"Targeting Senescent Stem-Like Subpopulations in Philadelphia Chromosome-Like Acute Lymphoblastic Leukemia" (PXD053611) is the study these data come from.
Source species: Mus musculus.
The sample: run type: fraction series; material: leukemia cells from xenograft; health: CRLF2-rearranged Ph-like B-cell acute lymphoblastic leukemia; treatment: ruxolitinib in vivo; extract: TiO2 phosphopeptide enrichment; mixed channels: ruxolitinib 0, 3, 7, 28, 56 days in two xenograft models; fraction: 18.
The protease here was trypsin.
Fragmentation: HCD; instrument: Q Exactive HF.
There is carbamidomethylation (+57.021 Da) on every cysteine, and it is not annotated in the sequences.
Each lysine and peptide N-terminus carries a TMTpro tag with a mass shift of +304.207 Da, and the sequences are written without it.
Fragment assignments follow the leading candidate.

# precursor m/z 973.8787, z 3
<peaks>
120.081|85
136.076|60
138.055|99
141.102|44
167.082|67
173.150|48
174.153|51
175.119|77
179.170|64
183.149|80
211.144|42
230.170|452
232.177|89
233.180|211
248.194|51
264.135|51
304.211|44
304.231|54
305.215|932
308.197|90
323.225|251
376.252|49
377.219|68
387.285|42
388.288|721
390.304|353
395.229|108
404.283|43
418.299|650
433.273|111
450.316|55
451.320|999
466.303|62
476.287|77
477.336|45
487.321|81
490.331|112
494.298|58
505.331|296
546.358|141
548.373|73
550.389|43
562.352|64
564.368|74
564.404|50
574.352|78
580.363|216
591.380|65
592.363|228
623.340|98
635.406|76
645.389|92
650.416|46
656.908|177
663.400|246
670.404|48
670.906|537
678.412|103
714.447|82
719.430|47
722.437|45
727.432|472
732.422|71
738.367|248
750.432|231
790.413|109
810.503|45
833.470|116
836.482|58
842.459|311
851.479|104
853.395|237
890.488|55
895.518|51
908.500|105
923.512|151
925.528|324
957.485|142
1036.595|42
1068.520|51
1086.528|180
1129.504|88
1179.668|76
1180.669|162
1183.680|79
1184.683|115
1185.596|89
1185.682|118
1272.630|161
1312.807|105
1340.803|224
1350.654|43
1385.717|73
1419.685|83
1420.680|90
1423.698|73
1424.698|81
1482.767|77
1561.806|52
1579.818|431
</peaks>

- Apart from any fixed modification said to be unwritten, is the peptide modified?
  None to report.

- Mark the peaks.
  451.320 (y1); 580.363 (y2); 727.432 (y3); 842.459 (y4); 957.485 (y5); 1086.528 (y6); 1185.596 (y7); 1272.630 (y8); 1385.717 (y9); 1482.767 (y10); 1579.818 (y11); 790.413 (y11^2); 418.299 (b1); 505.331 (b2); 592.363 (b3); 663.400 (b4); 750.432 (b5); 851.479 (b6); 908.500 (b7); 1340.803 (b8); 670.906 (b8^2); 719.430 (b9^2); 562.352 (y2-H2O); 1068.520 (y6-H2O); 1561.806 (y11-H2O); 487.321 (b2-H2O); 574.352 (b3-H2O); 645.389 (b4-H2O); 732.422 (b5-H2O); 833.470 (b6-H2O); 890.488 (b7-H2O); 390.304 (a1); 477.336 (a2); 564.368 (a3); 635.406 (a4); 722.437 (a5); 1312.807 (a8); 183.149 (int PL-CO); 211.144 (int PL); 308.197 (int PPL); 395.229 (int PPLS); 490.331 (int GK); 494.298 (int PPLSV); 591.380 (int TGK); 623.340 (int PPLSVE); 678.412 (int STGK); 120.081 (immonium F); 305.215 (intact tag)

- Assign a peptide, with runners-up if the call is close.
  LSSASTGKPPLSVEDDFEK
Confidence in the match: secure

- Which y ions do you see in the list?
  y1, y2, y3, y4, y5, y6, y7, y8, y9, y10 and y11.